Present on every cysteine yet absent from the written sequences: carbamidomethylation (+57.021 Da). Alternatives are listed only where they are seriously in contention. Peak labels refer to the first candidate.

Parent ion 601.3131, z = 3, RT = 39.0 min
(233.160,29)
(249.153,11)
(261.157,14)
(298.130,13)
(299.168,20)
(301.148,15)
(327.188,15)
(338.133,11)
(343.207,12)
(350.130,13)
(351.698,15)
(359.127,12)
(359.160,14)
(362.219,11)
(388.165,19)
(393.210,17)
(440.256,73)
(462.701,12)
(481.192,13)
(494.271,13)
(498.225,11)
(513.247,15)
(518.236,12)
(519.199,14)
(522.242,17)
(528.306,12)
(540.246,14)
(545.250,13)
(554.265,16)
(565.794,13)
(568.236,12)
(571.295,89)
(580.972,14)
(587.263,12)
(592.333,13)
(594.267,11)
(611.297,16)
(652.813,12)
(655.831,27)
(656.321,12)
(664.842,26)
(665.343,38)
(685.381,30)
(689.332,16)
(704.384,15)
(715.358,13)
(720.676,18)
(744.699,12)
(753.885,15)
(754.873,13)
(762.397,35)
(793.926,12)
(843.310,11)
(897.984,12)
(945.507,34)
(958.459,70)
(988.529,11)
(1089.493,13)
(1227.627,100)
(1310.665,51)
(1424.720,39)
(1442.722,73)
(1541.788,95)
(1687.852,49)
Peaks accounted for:
ion	m/z
y8+	945.51
y10++ +NA	565.79
y11+ +P	1227.63
y12++ +T	664.84
y13+ +N	1442.72
y14+ +V	1541.79
b2+ +LF	261.16
y12-H2O+	1310.67
y12-H2O++	655.83
y12-NH3++	656.32
y13-H2O+	1424.72
y14-H2O++	762.40
a2+	233.16
int NAL	299.17
y12++ M+1	665.34
Peptide candidates:
- LFVNTPNALEGN[Deamidated]RVEK: long shot, 15%
- LFVNTPN[Deamidated]ALEGNRVEK: long shot, 10%
- another sequence or form: likely, 75%
Observed mass: 1800.917 Da

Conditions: Protease used: trypsin.